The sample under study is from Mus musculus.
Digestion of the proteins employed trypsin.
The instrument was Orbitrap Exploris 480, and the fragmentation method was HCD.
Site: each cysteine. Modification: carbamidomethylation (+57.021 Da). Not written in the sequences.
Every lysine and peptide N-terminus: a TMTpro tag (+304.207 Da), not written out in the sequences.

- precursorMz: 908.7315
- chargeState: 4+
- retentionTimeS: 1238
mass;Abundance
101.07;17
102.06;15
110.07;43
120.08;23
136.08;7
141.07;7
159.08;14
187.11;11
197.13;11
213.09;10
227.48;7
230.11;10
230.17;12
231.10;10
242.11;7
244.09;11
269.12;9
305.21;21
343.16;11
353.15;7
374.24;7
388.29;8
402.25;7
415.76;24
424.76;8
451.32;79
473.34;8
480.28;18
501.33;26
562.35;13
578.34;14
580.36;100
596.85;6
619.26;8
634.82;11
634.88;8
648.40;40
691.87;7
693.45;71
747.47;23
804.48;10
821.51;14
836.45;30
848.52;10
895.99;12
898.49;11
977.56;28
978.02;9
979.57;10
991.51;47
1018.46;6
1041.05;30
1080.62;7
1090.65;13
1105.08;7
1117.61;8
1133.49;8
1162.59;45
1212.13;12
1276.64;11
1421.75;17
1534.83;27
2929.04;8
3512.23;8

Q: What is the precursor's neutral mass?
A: The value is 3630.897 Da, the product of (m/z − 1.00728) and 4.

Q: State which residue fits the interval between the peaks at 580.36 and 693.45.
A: Peak-to-peak difference 113.09; matches leucine or isoleucine (L/I), residue mass 113.08.

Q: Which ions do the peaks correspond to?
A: 101.07 imm Q; 102.06 imm E; 110.07 imm H; 120.08 imm F; 136.08 imm Y; 141.07 int TG-18; 159.08 int TG; 213.09 int TE-18; 230.11 int TQ; 231.10 int TE; 244.09 int QD; 305.21 whole tag; 343.16 int VQD; 402.25 y4-18^2; 451.32 y1; 473.34 a2; 501.33 b2; 562.35 y2-18; 580.36 y2; 648.40 b3; 693.45 y3; 747.47 b4; 804.48 y4-17; 821.51 y4; 836.45 b12^2; 848.52 b5; 977.56 b6; 979.57 y6; 991.51 b14^2; 1041.05 b15^2; 1080.62 y7; 1090.65 b7; 1105.08 b16^2; 1162.59 b17^2; 1212.13 b18^2; 1276.64 b19^2; 1421.75 b10; 1534.83 b11

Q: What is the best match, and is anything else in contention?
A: PVFVTEITDDLHFYVQDVETGTQLEK
Conf.: secure

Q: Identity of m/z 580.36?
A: Identity of m/z 580.36: y2 - the last 2 residues (EK), charge 1+.

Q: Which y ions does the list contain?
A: y1, y2, y3, y4, y6 and y7.

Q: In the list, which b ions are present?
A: b2, b3, b4, b5, b6, b7, b10, b11, b12, b14, b15, b16, b17, b18 and b19.

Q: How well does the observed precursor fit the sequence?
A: The theoretical m/z is 908.7311, which gives an error of +0.4 ppm.